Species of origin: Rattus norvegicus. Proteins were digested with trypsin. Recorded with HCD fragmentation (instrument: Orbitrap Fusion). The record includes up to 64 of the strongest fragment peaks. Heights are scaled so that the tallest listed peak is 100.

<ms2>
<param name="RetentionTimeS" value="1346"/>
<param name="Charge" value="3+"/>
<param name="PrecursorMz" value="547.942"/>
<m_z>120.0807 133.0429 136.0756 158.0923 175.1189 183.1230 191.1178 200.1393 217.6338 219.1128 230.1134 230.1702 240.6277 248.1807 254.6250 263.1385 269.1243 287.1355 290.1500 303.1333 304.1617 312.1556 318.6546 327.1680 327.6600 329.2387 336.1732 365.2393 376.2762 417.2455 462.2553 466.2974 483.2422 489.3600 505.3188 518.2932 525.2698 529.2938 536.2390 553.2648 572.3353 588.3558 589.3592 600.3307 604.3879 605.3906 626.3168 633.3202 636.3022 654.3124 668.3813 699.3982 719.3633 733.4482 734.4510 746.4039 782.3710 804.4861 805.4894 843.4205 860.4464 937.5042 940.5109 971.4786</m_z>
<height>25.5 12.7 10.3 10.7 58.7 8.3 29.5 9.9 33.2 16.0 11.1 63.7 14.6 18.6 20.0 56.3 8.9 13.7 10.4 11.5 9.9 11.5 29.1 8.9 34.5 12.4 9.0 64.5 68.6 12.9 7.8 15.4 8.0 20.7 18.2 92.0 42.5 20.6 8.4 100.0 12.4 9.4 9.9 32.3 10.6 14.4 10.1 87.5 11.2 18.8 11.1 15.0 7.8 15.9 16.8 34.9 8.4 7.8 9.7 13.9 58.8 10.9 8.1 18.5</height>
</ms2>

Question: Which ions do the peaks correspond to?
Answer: 133.0429 is Imm-C(cam), 136.0756 is Imm-Y, 158.0923 is y(1)-17, 175.1189 is y(1), 230.1134 is internal-TQ, 230.1702 is cleaved tag, 287.1355 is y(2)-17, 304.1617 is y(2), 417.2455 is y(3), 518.2932 is y(4), 525.2698 is a(2), 553.2648 is b(2), 626.3168 is a(3), 633.3202 is y(5), 636.3022 is b(3)-18, 654.3124 is b(3), 746.4039 is y(6), 782.3710 is b(4), 843.4205 is y(7)-17, 860.4464 is y(7), 971.4786 is y(8)-17

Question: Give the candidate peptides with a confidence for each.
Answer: (tmt)-C(cam)YTQNIDTLER
Est. probability: 99%

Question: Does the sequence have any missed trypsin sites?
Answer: There are none.